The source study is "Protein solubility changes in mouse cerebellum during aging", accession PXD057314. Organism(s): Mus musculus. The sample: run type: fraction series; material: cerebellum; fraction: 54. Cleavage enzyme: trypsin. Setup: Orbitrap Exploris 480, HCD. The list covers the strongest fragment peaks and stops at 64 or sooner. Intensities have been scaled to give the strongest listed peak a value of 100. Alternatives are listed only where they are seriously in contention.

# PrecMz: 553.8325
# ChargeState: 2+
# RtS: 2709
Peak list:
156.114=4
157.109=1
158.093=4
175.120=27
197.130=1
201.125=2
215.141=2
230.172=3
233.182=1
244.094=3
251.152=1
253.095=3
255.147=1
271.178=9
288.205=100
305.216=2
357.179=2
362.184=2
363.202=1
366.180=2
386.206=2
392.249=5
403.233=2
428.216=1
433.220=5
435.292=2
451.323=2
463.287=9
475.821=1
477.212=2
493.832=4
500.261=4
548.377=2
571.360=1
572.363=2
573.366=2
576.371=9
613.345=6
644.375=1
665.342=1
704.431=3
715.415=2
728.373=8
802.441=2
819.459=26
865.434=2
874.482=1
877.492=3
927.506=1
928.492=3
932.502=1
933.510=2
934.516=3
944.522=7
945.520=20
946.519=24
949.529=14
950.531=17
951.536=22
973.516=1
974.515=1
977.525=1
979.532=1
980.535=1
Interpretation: (tmtpro)-SAIQDIR [0.98]
Calculated mass: 1105.6416 Da
Backbone bonds with an ion: 6 of 6
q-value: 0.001
Measured neutral mass: 1105.650 Da
Order taken from the database: none
Annotated peaks: y1-18 at 157.11; y1-17 at 158.09; y1 at 175.12; internal-QD at 244.09; y2-17 at 271.18; y2 at 288.21; tag ion at 305.22; internal-IQD at 357.18; y3-17 at 386.21; b1 at 392.25; y3 at 403.23; internal-AIQD at 428.22; a2 at 435.29; b2 at 463.29; a3 at 548.38; b3 at 576.37; y5 at 644.38; b4 at 704.43; y6 at 715.42; b5 at 819.46